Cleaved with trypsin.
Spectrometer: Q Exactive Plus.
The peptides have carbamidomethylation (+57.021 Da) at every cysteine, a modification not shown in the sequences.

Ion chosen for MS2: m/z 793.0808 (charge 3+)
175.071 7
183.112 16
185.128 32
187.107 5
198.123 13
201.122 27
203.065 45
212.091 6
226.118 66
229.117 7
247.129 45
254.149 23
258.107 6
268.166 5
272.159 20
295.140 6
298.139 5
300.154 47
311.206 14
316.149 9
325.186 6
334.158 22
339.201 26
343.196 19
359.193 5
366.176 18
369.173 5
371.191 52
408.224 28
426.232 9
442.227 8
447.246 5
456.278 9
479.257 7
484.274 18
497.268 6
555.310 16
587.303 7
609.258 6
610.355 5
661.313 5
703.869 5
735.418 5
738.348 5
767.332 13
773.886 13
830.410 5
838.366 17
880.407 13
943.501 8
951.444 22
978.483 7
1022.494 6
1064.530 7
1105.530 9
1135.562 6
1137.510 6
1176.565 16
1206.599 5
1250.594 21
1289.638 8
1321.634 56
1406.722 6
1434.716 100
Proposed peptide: IADALASAAGHLDDLPGALSALSDL, secure
Molecular formula: C103H169N27O37
Calculated mass: 2376.2173 Da
Mass error: +1.4 ppm
Matched intensity: 71%
Bond coverage: 13 of 24
Specificity: one end was not made by the enzyme
Order not shown by the fragments: I1-A2, S7-H11, L12-D13, P16-A18, L19-A21, D24-L25
Fragment annotation:
175.07	SD-28 internal
183.11	LS-18 internal
185.13	b2
201.12	LS internal
203.07	SD internal
226.12	PGA internal
229.12	y2-18
247.13	y2
258.11	ADA internal
268.17	LPG internal
272.16	a3
300.15	b3
316.15	y3-18
334.16	y3
339.20	LPGA internal
343.20	a4
359.19	SALS internal
366.18	HLD internal
371.19	b4
426.23	PGALS internal
447.25	y4
456.28	a5
484.27	b5
497.27	PGALSA internal
555.31	b6
587.30	y6-18
661.31	b14^2
830.41	b18^2
943.50	y10
978.48	b11
1206.60	b13
1321.63	b14
1406.72	a15
1434.72	b15